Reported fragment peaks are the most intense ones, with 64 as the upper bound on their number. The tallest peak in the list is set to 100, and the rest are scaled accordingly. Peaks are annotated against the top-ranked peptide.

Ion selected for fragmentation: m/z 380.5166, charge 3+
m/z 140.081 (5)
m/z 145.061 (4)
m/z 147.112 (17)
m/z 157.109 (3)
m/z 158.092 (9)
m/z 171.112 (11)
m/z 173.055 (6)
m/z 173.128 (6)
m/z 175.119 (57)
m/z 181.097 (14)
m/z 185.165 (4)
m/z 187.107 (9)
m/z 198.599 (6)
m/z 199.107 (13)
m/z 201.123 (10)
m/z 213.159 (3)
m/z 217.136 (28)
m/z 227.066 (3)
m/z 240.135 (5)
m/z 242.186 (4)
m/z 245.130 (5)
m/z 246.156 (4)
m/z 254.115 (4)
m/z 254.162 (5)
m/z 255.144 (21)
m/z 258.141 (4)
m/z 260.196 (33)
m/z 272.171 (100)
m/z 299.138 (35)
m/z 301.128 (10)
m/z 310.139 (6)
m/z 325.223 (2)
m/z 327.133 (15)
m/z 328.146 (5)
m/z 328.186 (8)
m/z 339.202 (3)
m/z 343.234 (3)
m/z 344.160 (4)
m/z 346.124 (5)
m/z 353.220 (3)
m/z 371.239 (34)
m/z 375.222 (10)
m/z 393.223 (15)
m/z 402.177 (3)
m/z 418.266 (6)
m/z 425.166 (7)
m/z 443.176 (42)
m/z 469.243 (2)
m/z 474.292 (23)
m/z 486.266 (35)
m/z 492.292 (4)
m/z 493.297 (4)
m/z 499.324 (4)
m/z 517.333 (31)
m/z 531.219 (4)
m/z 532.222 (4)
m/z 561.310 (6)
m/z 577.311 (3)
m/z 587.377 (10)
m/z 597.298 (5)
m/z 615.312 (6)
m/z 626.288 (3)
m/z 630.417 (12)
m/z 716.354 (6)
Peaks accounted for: {"y1-H2O+": 157.109, "y1-NH3+": 158.092, "int. PT-CO": 171.112, "y1+": 175.119, "int. PT-H2O": 181.097, "int. PT": 199.107, "y2-H2O+": 254.162, "y2-NH3+": 255.144, "y2+": 272.171, "a2+": 299.138, "b2+": 327.133, "int. TED": 346.124, "y3+": 371.239, "int. PTED": 443.176, "y4-NH3+": 469.243, "y4+": 486.266, "y5-H2O+": 597.298, "y5+": 615.312, "y6+": 716.354}
Sequence: YYPTEDVPR (confidence 0.99)
Elemental formula: C52H74N12O17 | Precursor error: -1.3 ppm | Share of listed intensity explained: 54% | Bond coverage: 7 of 8 | Measured neutral mass: 1138.528 Da | Order taken from the database: none
Looks chimeric with: YHTEIVFAR, charge 3, m/z 379.20; its peaks: y2+ 246.156, b2+ 301.128, y3+ 393.223, b3+ 402.177, y4+ 492.292, b4+ 531.219

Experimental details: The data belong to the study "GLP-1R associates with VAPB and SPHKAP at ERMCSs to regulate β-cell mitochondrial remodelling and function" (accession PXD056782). Biological source: Rattus norvegicus. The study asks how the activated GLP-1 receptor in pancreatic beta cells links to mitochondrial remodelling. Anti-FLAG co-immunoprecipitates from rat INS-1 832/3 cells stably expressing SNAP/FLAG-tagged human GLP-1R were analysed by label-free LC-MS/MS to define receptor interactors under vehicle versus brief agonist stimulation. Sample details: material: beta cell line (insulinoma cells); extract: anti-FLAG co-immunoprecipitate, on-bead tryptic digest. For digestion, trypsin was used. The mass spectrometer used was Q Exactive, with HCD as the fragmentation method.